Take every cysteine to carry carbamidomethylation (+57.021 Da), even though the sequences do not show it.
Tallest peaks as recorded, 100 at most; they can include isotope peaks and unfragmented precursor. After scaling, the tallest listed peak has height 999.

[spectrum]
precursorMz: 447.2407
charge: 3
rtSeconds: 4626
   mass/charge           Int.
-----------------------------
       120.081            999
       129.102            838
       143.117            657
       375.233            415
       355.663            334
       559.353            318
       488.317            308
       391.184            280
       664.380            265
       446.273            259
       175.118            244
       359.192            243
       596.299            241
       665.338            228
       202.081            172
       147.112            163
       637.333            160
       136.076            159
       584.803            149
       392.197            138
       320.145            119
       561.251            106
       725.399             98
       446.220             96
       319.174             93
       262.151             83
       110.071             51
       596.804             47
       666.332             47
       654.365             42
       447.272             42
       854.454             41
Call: DHRTEAAALLSR (near certain)
Calculated mass: 1338.7004 Da
Backbone bonds with an ion: 7 of 11
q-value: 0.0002
Protein: Sulfonate ABC transporter, periplasmic sulfonate-binding protein (PP_3636, Q88GT2)
Position in protein: 271-282
Species: Pseudomonas putida
Precursor neutral mass: 1338.700 Da
What each peak is:
  110.071 H immonium
  175.118 y1
  262.151 y2
  320.145 b5++
  355.663 b6++
  375.233 y3
  391.184 b7++
  488.317 y4
  559.353 y5

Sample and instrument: The sample was taken from Pseudomonas putida KT2440. The sample: strain: PaW85 (KT2440 isogenic); material: whole cells; genotype: rluA deletion; medium: M9 glucose + casamino acids; time: mid-log phase. Protease: trypsin. Instrument of acquisition: LTQ Orbitrap XL.